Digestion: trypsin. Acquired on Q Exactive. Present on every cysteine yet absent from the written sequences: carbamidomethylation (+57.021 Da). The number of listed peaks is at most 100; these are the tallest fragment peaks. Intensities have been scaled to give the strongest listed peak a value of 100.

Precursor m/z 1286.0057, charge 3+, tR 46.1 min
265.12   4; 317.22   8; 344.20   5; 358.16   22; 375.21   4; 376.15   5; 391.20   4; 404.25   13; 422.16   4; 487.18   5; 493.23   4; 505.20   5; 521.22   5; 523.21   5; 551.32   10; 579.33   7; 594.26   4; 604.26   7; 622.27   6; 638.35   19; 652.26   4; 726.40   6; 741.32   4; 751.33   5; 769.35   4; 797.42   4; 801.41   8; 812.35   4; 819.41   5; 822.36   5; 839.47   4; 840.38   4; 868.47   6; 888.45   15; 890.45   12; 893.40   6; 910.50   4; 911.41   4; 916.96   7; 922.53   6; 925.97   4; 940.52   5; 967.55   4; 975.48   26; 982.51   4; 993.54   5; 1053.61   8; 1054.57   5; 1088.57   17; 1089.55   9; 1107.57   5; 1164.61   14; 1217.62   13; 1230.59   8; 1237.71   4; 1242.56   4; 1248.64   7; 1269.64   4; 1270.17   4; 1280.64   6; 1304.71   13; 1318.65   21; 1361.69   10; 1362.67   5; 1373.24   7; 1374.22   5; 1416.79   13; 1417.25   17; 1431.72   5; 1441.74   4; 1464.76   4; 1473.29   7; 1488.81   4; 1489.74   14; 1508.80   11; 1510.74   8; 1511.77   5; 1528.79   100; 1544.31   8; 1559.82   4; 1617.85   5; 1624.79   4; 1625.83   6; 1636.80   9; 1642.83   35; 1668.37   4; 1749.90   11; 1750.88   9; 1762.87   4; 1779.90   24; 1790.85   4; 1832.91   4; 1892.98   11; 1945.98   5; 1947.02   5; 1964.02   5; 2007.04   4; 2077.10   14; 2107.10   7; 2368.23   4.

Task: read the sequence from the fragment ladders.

In neutral form, the 3+ precursor at m/z 1286.0057 has a mass of 3854.995 Da.

y ions, from the C-terminus, starting at water plus a proton (19.018):
y(n) 317.22: +298.20 = residues left unassigned
y(n) 404.25: +87.03 = S
y(n) 551.32: +147.07 = F
y(n) 638.35: +87.03 = S
y(n) 801.41: +163.06 = Y
y(n) 888.45: +87.04 = S
y(n) 975.48: +87.03 = S
y(n) 1088.57: +113.09 = L/I
y(n) 1217.62: +129.05 = E
y(n) 1318.65: +101.03 = T
y(n) 1431.72: +113.07 = L/I
y(n) 1528.79: +97.07 = P
y(n) 1642.83: +114.04 = N
y(n) 1779.90: +137.07 = H
y(n) 1892.98: +113.08 = L/I
y(n) 2107.10: +214.12 = perhaps L/I + T (order unknown)
The last y ion falls 1748.90 short of MH+, which corresponds to residues left unassigned

b ions, from the N-terminus, starting at a proton (1.007):
b(n) 358.16: +357.15 = residues left unassigned
b(n) 521.22: +163.06 = Y
b(n) 622.27: +101.05 = T
b(n) 769.35: +147.08 = F
b(n) 840.38: +71.03 = A
b(n) 911.41: +71.03 = A
b(n) 1489.74: +578.33 = residues left unassigned
b(n) 1636.80: +147.06 = F
b(n) 1749.90: +113.10 = L/I
b(n) 1964.02: +214.12 = perhaps L/I + T (order unknown)
b(n) 2077.10: +113.08 = L/I

What the steps support is [357.15 Da]YTFAA[578.33 Da]FL[214.12 Da]LHNPLTELSSYSFS[298.20 Da]; they leave the rest open. L is written for L/I.

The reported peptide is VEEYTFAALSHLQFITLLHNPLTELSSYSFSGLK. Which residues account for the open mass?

The gap of 357.15 is VEE, calculated 357.154.
The gap of 578.33 is LSHLQ, calculated 578.318.
The gap of 214.12 is TL, calculated 214.132.
The gap of 298.20 is GLK, calculated 298.200.
The whole peptide comes to 3854.977 Da, against 3854.995 measured.

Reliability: very high, 99%
Fragment annotation: {"int(YT)": 265.12, "y(3)": 317.22, "b(3)": 358.16, "int(TFAA)": 391.20, "y(4)": 404.25, "int(EEY)": 422.16, "a(4)": 493.23, "b(4)": 521.22, "y(5)": 551.32, "b(5)-H2O": 604.26, "b(5)": 622.27, "y(6)": 638.35, "b(6)-H2O": 751.33, "b(6)": 769.35, "y(7)": 801.41, "b(7)-H2O": 822.36, "b(7)": 840.38, "y(8)": 888.45, "y(16)++": 890.45, "b(8)-H2O": 893.40, "b(8)": 911.41, "b(16)-H2O++": 916.96, "b(16)++": 925.97, "y(9)": 975.48, "b(17)++": 982.51, "y(10)": 1088.57, "b(19)++": 1107.57, "b(20)++": 1164.61, "y(11)": 1217.62, "b(11)-H2O": 1230.59, "y(23)++": 1304.71, "y(12)": 1318.65, "b(12)": 1361.69, "y(24)++": 1373.24, "y(13)": 1431.72, "y(26)-NH3++": 1464.76, "y(26)++": 1473.29, "b(13)": 1489.74, "y(27)++": 1508.80, "y(14)-NH3": 1511.77, "y(14)": 1528.79, "y(28)++": 1544.31, "y(29)++": 1617.85, "y(15)-NH3": 1625.83, "b(14)": 1636.80, "y(15)": 1642.83, "y(30)++": 1668.37, "b(15)": 1749.90, "y(16)-NH3": 1762.87, "y(16)": 1779.90, "b(16)-H2O": 1832.91, "y(17)": 1892.98, "b(17)-H2O": 1945.98, "b(17)-NH3": 1947.02, "b(17)": 1964.02, "b(18)": 2077.10, "y(19)": 2107.10}